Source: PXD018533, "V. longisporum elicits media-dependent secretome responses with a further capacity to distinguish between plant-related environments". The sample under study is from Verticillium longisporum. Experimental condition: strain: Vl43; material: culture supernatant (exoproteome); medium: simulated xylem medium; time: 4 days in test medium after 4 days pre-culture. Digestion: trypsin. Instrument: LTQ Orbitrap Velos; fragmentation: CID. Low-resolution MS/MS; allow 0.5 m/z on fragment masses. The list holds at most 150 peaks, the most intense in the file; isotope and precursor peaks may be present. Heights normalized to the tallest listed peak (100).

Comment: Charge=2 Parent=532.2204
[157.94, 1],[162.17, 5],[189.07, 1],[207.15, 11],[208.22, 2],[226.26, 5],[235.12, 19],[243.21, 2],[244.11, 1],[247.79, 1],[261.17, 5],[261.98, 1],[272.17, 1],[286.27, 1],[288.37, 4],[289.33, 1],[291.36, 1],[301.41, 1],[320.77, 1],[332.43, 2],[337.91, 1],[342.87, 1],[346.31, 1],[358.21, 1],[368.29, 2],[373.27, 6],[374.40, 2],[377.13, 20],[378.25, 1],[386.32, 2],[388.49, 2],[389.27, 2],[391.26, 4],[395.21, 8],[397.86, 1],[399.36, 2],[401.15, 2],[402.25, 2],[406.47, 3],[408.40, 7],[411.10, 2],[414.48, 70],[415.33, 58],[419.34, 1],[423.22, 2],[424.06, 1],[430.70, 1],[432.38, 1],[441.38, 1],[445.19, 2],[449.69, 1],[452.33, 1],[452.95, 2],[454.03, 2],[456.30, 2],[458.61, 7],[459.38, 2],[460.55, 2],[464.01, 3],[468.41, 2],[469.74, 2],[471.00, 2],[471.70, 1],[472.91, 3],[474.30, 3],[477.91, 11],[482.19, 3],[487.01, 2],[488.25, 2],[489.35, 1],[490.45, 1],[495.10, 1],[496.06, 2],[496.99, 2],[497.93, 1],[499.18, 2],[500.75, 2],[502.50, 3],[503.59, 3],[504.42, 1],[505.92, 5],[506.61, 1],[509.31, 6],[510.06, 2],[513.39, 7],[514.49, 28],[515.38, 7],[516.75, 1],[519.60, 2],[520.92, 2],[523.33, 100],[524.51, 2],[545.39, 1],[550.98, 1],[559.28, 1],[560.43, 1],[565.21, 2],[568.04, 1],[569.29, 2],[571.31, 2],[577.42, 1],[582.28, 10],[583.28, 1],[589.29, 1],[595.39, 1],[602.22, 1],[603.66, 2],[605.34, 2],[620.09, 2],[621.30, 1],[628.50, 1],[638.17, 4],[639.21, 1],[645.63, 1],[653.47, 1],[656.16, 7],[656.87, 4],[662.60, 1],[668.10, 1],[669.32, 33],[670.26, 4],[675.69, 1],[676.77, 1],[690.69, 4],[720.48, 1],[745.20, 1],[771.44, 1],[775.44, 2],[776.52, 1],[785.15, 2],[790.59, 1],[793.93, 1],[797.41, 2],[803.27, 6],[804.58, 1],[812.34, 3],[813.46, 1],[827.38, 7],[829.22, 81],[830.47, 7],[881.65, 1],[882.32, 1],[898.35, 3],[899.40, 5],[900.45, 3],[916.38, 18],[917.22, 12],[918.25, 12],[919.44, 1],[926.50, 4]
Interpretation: FSC[+57.0215]SC[+71.0371]FNK
ID confidence: 90%
Alternative assignments: -
PTMs: carbamidomethylation on C3 and propionamide on C5
Molecular formula: C45H66N12O14S2
Calculated mass: 1062.4263 Da
Precursor error: -0.0 ppm
Cleavages seen: 6 of 7
Order not fixed by the main ion series: N7-K8
Ion assignments: 523.33 = parent-H2O++, 829.22 = y6, 669.32 = y5, 377.13 = b3-H2O, 235.12 = b2, 916.38 = y7, 917.22 = y7 13C, 207.15 = a2, 582.28 = y4, 395.21 = b3, 656.16 = b5, 803.27 = b6, 261.17 = y2, 670.26 = y5 13C, 638.17 = b5-H2O, 391.26 = y3-NH3, 898.35 = y7-H2O, 482.19 = b4, 812.34 = y6-NH3, 243.21 = y2-H2O, 813.46 = y6-NH3 13C, 378.25 = b3-H2O 13C, 583.28 = y4 13C, 639.21 = b5-H2O 13C